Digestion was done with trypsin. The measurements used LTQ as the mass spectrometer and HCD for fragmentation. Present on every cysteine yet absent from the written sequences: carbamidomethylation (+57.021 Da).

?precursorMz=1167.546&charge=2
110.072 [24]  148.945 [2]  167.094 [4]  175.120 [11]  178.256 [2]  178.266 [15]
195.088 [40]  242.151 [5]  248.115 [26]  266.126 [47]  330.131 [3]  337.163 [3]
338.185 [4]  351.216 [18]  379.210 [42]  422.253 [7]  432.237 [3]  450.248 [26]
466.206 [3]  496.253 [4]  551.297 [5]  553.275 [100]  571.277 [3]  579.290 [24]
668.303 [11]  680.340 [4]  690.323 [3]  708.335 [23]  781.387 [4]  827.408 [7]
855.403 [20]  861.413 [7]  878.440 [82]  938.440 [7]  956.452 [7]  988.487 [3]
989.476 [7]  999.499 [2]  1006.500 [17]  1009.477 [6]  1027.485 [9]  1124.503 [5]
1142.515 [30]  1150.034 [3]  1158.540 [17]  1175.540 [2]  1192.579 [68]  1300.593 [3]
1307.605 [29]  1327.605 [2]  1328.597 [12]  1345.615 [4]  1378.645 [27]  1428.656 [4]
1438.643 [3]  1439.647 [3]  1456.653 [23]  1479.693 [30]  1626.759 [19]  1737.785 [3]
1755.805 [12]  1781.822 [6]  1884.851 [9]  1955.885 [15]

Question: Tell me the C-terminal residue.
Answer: Arginine, written R.

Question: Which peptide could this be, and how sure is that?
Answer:
1) HGAIAEEFTADWQPLDGGTYR, secure

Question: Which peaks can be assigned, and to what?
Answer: 175.120 is y1, 338.185 is y2, 496.253 is y4, 553.275 is y5, 668.303 is y6, 781.387 is y7, 878.440 is y8, 1006.500 is y9, 1192.579 is y10, 1307.605 is y11, 1378.645 is y12, 1479.693 is y13, 1626.759 is y14, 1755.805 is y15, 1884.851 is y16, 1955.885 is y17, 195.088 is b2, 266.126 is b3, 379.210 is b4, 450.248 is b5, 579.290 is b6, 708.335 is b7, 855.403 is b8, 956.452 is b9, 1027.485 is b10, 1142.515 is b11, 1328.597 is b12, 1456.653 is b13, 1781.822 is b16, 861.413 is y8-17, 988.487 is y9-18, 989.476 is y9-17, 1737.785 is y15-18, 248.115 is b3-18, 432.237 is b5-18, 690.323 is b7-18, 938.440 is b9-18, 1009.477 is b10-18, 1124.503 is b11-18, 1438.643 is b13-18, 167.094 is a2, 351.216 is a4, 422.253 is a5, 551.297 is a6, 680.340 is a7, 827.408 is a8, 999.499 is a10, 1300.593 is a12, 1428.656 is a13, 1158.540 is p-18^2, 242.151 is internal GAI, 330.131 is internal AEE, 110.072 is Imm-H, 1439.647 is b13-18 13C

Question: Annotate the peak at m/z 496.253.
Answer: That's y4 at m/z 496.253, in other words the last 4 residues (GTYR), charge 1+.

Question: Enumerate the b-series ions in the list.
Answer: b2, b3, b4, b5, b6, b7, b8, b9, b10, b11, b12, b13 and b16.

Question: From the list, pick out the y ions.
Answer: y1, y2, y4, y5, y6, y7, y8, y9, y10, y11, y12, y13, y14, y15, y16 and y17.